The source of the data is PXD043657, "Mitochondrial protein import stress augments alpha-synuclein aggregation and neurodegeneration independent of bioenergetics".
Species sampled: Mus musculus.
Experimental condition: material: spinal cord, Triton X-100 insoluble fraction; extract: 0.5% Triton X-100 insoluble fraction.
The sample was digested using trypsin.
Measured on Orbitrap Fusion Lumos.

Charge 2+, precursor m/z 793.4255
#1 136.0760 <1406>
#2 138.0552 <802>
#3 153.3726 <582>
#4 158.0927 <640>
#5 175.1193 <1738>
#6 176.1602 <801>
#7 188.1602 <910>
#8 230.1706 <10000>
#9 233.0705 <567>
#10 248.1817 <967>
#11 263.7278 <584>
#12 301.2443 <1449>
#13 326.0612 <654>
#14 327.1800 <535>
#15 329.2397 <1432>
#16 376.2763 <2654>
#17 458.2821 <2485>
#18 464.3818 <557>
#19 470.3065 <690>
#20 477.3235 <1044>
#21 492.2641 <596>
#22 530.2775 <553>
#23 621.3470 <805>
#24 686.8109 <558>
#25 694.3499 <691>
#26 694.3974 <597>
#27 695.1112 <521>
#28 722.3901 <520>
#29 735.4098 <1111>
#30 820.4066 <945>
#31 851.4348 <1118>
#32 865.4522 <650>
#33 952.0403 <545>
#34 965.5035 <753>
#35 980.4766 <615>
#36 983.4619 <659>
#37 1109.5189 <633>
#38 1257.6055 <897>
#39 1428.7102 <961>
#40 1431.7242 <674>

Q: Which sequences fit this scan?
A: {"[TMT6plex]-VEYTEEETK[TMT6plex]": 0.99}

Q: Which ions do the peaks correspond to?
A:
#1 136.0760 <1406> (imm Y)
#2 138.0552 <802> (unassigned)
#3 153.3726 <582> (unassigned)
#4 158.0927 <640> (unassigned)
#5 175.1193 <1738> (unassigned)
#6 176.1602 <801> (unassigned)
#7 188.1602 <910> (unassigned)
#8 230.1706 <10000> (tag ion)
#9 233.0705 <567> (unassigned)
#10 248.1817 <967> (unassigned)
#11 263.7278 <584> (unassigned)
#12 301.2443 <1449> (a_1+)
#13 326.0612 <654> (unassigned)
#14 327.1800 <535> (unassigned)
#15 329.2397 <1432> (b_1+)
#16 376.2763 <2654> (y_1+)
#17 458.2821 <2485> (b_2+)
#18 464.3818 <557> (unassigned)
#19 470.3065 <690> (unassigned)
#20 477.3235 <1044> (y_2+)
#21 492.2641 <596> (unassigned)
#22 530.2775 <553> (unassigned)
#23 621.3470 <805> (b_3+)
#24 686.8109 <558> (unassigned)
#25 694.3499 <691> (unassigned)
#26 694.3974 <597> (a_4+)
#27 695.1112 <521> (unassigned)
#28 722.3901 <520> (b_4+)
#29 735.4098 <1111> (y_4+)
#30 820.4066 <945> (unassigned)
#31 851.4348 <1118> (b_5+)
#32 865.4522 <650> (unassigned)
#33 952.0403 <545> (unassigned)
#34 965.5035 <753> (y_6+)
#35 980.4766 <615> (b_6+)
#36 983.4619 <659> (unassigned)
#37 1109.5189 <633> (b_7+)
#38 1257.6055 <897> (y_8+)
#39 1428.7102 <961> (unassigned)
#40 1431.7242 <674> (unassigned)

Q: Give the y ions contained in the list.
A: y1, y2, y4, y6 and y8.

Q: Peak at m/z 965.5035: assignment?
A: It is y_6+ at m/z 965.5035: the last 6 residues (TEEETK), charge 1+.

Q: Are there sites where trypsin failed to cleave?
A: None were missed.